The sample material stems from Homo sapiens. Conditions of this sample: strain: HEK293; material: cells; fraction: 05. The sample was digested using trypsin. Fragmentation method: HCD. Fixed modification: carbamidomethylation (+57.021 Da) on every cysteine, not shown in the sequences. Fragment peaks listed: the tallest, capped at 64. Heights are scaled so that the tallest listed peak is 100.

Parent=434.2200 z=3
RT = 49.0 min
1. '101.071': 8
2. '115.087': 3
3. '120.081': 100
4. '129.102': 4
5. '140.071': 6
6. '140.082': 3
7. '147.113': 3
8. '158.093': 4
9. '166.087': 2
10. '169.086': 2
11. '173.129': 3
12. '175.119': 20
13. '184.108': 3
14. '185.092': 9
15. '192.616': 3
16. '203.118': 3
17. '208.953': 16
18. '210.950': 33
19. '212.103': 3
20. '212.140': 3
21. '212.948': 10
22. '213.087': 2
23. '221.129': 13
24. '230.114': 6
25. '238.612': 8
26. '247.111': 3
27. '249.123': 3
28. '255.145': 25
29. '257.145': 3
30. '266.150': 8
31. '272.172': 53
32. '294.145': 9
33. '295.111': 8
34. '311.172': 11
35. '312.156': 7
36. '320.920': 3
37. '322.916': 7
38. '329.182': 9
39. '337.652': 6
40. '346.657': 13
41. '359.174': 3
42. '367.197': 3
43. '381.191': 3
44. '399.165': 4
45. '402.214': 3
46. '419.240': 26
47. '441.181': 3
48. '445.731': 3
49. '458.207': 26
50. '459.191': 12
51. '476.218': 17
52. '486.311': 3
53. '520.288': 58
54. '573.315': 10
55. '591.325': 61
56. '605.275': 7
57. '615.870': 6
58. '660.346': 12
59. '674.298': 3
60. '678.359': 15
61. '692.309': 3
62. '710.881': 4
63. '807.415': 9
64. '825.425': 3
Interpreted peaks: 175.119 [y1 +R], 272.172 [y2 +P], 419.240 [y3 +F], 520.288 [y4 +T], 591.325 [y5 +A], 678.359 [y6 +S], 825.425 [y7 +F], 230.114 [b2 +QT], 329.182 [b3 +V], 476.218 [b4 +M[+15.9949]], 158.093 [y1-NH3], 255.145 [y2-NH3], 402.214 [y3-NH3], 573.315 [y5-H2O], 660.346 [y6-H2O], 807.415 [y7-H2O], 212.103 [b2-H2O], 213.087 [b2-NH3], 311.172 [b3-H2O], 312.156 [b3-NH3], 458.207 [b4-H2O], 459.191 [b4-NH3], 605.275 [b5-H2O], 692.309 [b6-H2O], 101.071 [a1], 221.129 [int(TF-CO)], 247.111 [int(VM[+15.9949])], 249.123 [int(TF)], 295.111 [int(M[+15.9949]F)], 120.081 [F immonium]
Proposed peptide: QTVM[+15.9949]FSATFPR
P(correct): 99%
PTMs: oxidation on M4
Error: +7.7 ppm
Intensity explained: 73%
Backbone bonds with an ion: 9 of 10
Species: Homo sapiens
Neutral mass: 1299.638 Da
Order not shown by the fragments: Q1-T2